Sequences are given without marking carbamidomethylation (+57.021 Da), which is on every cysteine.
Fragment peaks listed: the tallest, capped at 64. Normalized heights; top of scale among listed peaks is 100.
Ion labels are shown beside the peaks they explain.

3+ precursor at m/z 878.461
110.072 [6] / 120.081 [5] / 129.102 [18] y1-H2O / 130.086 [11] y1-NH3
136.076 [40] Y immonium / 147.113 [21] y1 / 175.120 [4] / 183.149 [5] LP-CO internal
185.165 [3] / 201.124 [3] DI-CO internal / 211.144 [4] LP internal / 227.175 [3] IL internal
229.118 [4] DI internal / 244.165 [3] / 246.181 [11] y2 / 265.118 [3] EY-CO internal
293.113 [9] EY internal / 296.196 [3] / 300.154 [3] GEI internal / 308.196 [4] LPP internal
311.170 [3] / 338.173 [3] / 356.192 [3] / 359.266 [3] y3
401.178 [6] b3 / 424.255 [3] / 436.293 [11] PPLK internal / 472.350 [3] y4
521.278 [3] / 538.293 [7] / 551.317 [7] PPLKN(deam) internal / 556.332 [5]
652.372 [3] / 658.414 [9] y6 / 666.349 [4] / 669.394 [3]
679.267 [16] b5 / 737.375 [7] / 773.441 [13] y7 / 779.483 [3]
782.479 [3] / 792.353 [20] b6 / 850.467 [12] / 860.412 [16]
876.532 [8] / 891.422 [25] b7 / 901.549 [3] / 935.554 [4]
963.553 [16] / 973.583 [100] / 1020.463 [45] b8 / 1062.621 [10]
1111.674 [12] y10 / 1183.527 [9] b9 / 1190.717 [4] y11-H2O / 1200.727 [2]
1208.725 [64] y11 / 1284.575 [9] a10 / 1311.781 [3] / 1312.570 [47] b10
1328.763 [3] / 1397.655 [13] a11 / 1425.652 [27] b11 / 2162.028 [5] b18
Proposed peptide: REDYDIVEYELPPLKN(deam)GEILVK - very high
Modified residues: deamidation on N16
Chemical formula: C120H189N27O39
Calculated monoisotopic mass: 2632.3636 Da
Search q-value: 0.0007
Neutral mass: 2632.361 Da
Residues the ladder does not order: R1-D3, Y4-D5, P13-K15, G17-E18

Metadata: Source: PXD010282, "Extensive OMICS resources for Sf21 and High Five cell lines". The study's record names Spodoptera frugiperda and Trichoplusia ni. The sample: strain: Sf21; material: cells; extract: tryptic peptides, high pH reversed-phase prefractionated; method: MaxQuant Andromeda peak list, HCD FTMS. The peptides result from digestion with trypsin. These are deconvoluted peaks, so an ion of higher charge, the precursor included, can appear at its 1+ m/z.